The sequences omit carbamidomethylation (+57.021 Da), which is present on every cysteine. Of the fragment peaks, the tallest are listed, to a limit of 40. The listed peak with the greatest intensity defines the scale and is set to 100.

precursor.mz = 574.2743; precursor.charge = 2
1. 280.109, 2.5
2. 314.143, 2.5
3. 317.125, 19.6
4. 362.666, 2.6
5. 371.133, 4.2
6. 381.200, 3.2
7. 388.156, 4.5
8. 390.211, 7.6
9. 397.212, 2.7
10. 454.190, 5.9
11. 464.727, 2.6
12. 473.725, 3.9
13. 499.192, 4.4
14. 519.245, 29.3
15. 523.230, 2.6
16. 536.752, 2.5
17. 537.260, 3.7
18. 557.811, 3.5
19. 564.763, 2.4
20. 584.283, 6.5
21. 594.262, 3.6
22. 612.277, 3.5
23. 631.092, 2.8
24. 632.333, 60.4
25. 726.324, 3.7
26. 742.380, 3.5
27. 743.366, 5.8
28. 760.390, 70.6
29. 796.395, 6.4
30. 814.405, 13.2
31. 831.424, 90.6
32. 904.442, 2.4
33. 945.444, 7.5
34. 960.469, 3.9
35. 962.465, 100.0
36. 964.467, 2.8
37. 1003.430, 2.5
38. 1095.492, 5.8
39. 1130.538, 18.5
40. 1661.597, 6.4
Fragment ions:
y8: 962.465
y7: 831.424
y6: 760.390
y5: 632.333
y4: 519.245
b3: 317.125
y7-NH3: 814.405
y3: 390.211
y8-NH3: 945.444
y6-NH3: 743.366
b5-NH3: 499.192
b4-NH3: 371.133
y6-H2O: 742.380
b6-NH3: 612.277
Peptide candidates:
1) GQMAQLETNR (prob. 99%)
Modified residues: none | Chemical formula: C45H78N16O17S | Monoisotopic mass: 1146.5452 Da | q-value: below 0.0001 | Source protein: Nucleic acid-binding protein (PDIGIT_LOCUS8224, A0A9W4UI58) | Position in protein: 187-196 | Order not shown by the fragments: G1-Q2, T8-R10

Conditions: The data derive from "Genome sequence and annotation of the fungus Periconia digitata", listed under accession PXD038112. The sample originates from Periconia digitata. Conditions of this sample: strain: Y3 (CNCM I-4278); material: mycelium. The protease used was trypsin. Instrument for these spectra: timsTOF Pro.